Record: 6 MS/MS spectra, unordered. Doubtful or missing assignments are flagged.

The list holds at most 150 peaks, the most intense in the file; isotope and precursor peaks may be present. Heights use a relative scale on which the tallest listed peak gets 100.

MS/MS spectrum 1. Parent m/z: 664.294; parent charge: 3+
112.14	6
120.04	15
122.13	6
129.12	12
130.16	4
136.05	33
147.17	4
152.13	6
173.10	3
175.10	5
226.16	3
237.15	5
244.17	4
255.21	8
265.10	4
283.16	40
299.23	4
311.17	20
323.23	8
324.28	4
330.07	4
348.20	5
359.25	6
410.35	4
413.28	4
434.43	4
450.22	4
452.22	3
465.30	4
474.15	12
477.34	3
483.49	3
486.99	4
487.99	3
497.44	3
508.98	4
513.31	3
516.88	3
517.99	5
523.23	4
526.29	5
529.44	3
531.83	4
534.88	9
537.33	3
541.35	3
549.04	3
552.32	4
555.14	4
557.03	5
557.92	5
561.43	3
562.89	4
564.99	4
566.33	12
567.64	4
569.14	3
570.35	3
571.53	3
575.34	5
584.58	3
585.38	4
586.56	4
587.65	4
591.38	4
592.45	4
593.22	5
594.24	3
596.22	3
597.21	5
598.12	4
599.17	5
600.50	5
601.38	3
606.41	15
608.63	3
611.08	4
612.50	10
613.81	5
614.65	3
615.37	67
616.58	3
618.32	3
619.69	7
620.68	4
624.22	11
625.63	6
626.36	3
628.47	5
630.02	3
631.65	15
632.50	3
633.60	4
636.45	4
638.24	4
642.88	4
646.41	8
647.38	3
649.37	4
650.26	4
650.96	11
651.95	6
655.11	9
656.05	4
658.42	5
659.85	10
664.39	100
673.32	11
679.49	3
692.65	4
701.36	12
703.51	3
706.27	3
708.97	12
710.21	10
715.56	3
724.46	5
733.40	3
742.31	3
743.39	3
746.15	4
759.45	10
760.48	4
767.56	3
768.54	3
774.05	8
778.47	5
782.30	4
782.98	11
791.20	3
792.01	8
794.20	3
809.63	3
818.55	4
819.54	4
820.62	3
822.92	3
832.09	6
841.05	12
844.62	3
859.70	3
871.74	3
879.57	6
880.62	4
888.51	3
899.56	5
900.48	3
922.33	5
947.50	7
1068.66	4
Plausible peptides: {"FYYTAGSSS[+79.9663]PTHAKSAHV": "medium, 80%", "FYYTAGSS[+79.9663]SPTHAKSAHV": "very low, 10%", "FYYTAGSSSPT[+79.9663]HAKSAHV": "very low, 10%"}
Same sequence; the site is what is uncertain.
Peaks accounted for (top candidate): 120.04 is immonium F, 136.05 is immonium Y, 255.21 is y2, 283.16 is a2, 311.17 is b2, 413.28 is y4, 541.35 is y5, 575.34 is b4, 612.50 is y6, 615.37 is y17³⁺, 625.63 is b17³⁺, 631.65 is parent-H3PO4³⁺, 646.41 is b5, 647.38 is b5 isotope, 659.85 is y14-H3PO4²⁺, 673.32 is y13²⁺, 708.97 is y14²⁺, 759.45 is y15²⁺, 792.01 is y16-H3PO4²⁺, 832.09 is y16-H2O²⁺, 841.05 is y16²⁺, 947.50 is y9

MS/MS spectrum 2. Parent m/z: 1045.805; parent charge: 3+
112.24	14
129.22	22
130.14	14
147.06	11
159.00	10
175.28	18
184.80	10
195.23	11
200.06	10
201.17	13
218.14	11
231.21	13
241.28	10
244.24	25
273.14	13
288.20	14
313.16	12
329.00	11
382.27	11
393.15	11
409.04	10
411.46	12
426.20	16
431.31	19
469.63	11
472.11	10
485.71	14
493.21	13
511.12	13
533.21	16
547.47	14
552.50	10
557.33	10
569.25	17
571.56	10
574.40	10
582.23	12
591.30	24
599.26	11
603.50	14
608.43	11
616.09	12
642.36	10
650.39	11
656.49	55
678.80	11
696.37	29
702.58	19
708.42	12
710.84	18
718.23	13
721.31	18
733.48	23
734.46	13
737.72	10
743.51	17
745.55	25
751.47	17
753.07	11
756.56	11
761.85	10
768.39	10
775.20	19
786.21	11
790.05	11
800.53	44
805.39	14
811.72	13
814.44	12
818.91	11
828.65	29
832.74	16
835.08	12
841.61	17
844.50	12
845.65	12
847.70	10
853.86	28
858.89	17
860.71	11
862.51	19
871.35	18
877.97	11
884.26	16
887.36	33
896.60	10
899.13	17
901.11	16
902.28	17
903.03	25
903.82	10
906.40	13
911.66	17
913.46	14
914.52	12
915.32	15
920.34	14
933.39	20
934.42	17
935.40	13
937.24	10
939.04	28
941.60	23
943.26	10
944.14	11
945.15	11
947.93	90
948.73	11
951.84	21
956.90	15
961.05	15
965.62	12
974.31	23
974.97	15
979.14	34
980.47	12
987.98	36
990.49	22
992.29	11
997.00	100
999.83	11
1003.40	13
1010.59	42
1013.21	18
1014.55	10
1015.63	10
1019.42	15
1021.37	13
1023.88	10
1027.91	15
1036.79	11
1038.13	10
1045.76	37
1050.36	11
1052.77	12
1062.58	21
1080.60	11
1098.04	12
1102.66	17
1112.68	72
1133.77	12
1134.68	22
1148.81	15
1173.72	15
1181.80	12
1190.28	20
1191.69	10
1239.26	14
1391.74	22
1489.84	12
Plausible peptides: {"SGSPSQQRLS[+79.9663]PQGQQPLS[+79.9663]PQSGSPQQQR": "low, 45%", "SGS[+79.9663]PSQQRLSPQGQQPLS[+79.9663]PQSGSPQQQR": "very low, 30%", "SGSPS[+79.9663]QQRLSPQGQQPLS[+79.9663]PQSGSPQQQR": "very low, 10%", "S[+79.9663]GSPSQQRLSPQGQQPLS[+79.9663]PQSGSPQQQR": "very low, 10%"}
Same sequence; the site is what is uncertain.
Peaks accounted for (top candidate): 175.28 is y1, 431.31 is y3, 603.50 is b11²⁺, 656.49 is y5, 743.51 is y6, 775.20 is b15-H3PO4²⁺, 800.53 is y7, 887.36 is y8, 941.60 is b9, 1010.59 is b10-H3PO4, 1014.55 is y18²⁺, 1015.63 is y9, 1098.04 is y19²⁺, 1112.68 is y10, 1191.69 is b23-H3PO4²⁺, 1489.84 is y13

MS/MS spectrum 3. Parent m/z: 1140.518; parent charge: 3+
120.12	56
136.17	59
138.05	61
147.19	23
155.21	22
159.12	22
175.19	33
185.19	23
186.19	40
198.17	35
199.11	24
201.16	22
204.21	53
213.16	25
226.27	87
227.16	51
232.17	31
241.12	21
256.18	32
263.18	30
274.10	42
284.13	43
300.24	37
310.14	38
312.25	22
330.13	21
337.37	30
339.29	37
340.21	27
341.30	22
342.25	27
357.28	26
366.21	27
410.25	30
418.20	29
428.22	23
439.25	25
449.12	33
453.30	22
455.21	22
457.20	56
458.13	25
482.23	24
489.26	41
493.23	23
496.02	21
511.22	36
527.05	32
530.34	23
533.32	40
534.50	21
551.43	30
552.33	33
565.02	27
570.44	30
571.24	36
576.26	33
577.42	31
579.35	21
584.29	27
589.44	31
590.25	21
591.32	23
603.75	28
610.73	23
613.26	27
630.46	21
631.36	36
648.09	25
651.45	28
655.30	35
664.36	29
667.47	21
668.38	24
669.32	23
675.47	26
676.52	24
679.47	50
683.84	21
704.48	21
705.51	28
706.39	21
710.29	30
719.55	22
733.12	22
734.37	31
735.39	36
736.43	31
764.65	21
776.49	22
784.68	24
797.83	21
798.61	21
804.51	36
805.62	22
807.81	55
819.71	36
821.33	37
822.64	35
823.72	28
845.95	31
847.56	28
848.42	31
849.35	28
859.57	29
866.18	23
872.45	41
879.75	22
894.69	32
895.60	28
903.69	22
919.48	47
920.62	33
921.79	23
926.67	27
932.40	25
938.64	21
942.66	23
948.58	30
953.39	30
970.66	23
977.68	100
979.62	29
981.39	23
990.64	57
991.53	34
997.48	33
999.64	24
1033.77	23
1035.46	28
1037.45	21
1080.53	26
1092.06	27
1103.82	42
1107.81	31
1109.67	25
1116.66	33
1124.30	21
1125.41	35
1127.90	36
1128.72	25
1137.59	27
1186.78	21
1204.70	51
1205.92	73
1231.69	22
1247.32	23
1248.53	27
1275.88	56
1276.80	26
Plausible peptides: no confident match

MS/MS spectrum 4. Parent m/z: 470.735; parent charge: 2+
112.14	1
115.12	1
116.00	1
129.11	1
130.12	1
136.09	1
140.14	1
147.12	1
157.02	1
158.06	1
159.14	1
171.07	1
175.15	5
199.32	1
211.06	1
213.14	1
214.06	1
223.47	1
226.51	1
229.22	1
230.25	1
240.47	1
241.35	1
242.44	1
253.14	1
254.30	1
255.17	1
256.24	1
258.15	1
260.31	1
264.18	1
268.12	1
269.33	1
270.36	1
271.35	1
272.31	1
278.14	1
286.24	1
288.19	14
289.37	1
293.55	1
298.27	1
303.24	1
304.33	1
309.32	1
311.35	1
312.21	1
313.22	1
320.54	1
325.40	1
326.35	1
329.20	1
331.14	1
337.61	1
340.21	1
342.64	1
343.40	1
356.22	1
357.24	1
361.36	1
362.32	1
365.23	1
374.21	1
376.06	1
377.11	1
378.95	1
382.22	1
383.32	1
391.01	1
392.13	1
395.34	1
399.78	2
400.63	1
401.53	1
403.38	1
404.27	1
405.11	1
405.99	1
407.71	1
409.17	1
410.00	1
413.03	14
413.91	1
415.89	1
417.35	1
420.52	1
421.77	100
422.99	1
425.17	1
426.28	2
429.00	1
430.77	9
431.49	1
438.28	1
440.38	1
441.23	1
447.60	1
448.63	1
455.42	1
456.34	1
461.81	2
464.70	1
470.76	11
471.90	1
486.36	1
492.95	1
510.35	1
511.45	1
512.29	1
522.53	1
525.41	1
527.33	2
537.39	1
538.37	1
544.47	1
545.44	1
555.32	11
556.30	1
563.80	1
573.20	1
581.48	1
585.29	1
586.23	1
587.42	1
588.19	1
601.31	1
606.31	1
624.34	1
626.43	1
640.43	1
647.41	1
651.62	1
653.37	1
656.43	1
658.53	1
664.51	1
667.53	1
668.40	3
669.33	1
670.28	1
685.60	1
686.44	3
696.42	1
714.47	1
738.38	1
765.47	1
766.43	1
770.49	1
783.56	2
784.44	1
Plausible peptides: unknown

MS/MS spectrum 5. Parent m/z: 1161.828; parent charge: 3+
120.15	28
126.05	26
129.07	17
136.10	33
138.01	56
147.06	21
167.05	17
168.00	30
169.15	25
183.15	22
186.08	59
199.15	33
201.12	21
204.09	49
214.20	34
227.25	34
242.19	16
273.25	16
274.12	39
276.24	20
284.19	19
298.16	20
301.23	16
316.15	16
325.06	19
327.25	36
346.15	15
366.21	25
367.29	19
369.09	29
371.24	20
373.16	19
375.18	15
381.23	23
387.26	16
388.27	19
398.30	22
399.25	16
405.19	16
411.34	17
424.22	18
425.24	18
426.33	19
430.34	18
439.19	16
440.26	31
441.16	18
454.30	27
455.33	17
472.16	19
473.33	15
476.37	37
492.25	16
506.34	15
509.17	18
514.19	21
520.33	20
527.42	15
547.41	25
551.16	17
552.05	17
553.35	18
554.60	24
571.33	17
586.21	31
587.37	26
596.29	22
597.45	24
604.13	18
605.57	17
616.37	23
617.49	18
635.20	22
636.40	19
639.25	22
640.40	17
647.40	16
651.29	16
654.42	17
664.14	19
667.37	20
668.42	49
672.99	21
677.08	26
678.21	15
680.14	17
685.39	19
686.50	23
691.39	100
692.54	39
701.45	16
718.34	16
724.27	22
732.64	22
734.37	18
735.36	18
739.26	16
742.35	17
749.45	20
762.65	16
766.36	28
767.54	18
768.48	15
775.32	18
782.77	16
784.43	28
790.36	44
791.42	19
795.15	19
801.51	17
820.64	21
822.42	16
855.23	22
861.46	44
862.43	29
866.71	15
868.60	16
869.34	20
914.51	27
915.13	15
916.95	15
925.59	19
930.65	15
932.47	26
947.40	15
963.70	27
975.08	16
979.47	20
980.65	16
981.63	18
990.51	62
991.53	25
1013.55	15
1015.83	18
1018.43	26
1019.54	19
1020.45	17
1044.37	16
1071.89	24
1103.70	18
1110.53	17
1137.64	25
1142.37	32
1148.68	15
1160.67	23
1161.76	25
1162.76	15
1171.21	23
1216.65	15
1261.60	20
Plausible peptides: {"NVLSSLAVYAEDS[+79.9663]EPES[+79.9663]DGEAGIEAVGSAAEEK": "fairly high, 90%", "NVLSSLAVY[+79.9663]AEDSEPES[+79.9663]DGEAGIEAVGSAAEEK": "very low, 5%"}
Same sequence; the site is what is uncertain.
Intensity explained: 26%
Order not fixed by the main ion series: N1-V2, S4-A7, Y9-E14, E16-I23, G27-S28
Peaks accounted for (top candidate): 136.10 is immonium Y, 147.06 is y1, 186.08 is a2, 214.20 is b2, 274.12 is y5²⁺, 276.24 is y2, 327.25 is b3, 387.26 is y3-H2O, 405.19 is y3, 476.37 is y4, 616.37 is y6-H2O or y13²⁺, 667.37 is b7-H2O, 668.42 is b7-NH3, 685.39 is b7, 691.39 is y7, 692.54 is y7 isotope, 784.43 is b8, 790.36 is y8, 791.42 is y8 isotope, 861.46 is y9, 862.43 is y9 isotope, 915.13 is y18²⁺, 963.70 is y19²⁺, 990.51 is y10, 991.53 is y10 isotope, 1013.55 is b19-H3PO4²⁺

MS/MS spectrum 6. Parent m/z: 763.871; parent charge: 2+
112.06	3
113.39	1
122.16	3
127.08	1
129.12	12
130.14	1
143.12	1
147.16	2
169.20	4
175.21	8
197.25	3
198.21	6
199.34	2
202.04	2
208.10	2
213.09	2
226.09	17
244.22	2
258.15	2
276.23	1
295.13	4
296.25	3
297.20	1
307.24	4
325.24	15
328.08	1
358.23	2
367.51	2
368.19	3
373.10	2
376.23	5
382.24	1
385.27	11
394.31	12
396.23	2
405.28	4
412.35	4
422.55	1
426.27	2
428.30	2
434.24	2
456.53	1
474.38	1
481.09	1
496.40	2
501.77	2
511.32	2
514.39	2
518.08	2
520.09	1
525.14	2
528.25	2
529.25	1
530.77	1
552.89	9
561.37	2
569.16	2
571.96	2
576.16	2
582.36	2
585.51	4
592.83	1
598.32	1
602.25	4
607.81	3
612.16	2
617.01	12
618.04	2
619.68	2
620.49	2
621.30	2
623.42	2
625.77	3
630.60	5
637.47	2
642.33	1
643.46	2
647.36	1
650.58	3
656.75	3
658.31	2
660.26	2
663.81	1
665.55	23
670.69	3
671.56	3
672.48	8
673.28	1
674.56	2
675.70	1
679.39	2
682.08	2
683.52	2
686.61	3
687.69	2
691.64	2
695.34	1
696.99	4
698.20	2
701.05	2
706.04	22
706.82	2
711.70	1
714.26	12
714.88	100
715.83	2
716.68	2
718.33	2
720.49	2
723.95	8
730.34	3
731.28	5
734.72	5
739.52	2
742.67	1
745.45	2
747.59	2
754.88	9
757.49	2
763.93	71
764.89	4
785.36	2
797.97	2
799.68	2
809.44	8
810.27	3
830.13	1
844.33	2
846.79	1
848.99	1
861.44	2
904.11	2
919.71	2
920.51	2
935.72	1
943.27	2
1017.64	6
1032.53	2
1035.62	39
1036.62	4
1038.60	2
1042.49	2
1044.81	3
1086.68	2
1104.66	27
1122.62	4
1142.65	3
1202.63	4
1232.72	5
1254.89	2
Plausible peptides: {"VPKS[+79.9663]PEHSAEPIR": "high, 99%"}
Intensity explained: 49%
Order not fixed by the main ion series: P5-E6, P11-I12
Peaks accounted for: 169.20 is a2, 175.21 is y1, 197.25 is b2, 307.24 is b3-H2O, 325.24 is b3, 368.19 is y3-NH3, 385.27 is y3, 394.31 is b4-H3PO4, 405.28 is y7²⁺, 514.39 is y4, 552.89 is y10-H3PO4²⁺, 585.51 is y5, 617.01 is y11-H3PO4²⁺, 665.55 is y12-H3PO4²⁺, 672.48 is y6, 714.26 is y12²⁺, 714.88 is parent-H3PO4²⁺, 718.33 is b6, 754.88 is parent-H2O²⁺, 757.49 is b7-H3PO4, 809.44 is y7, 810.27 is y7 isotope, 920.51 is y8-H2O, 1017.64 is y9-H2O, 1035.62 is y9, 1036.62 is y9 isotope, 1104.66 is y10-H3PO4, 1142.65 is b10, 1202.63 is y10, 1232.72 is y11-H3PO4

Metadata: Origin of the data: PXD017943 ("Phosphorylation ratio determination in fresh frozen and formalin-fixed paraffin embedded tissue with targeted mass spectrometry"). Source species: Homo sapiens. Analysis was carried out on Orbitrap Fusion Lumos. The fragment scans are low resolution (about ±0.5 m/z).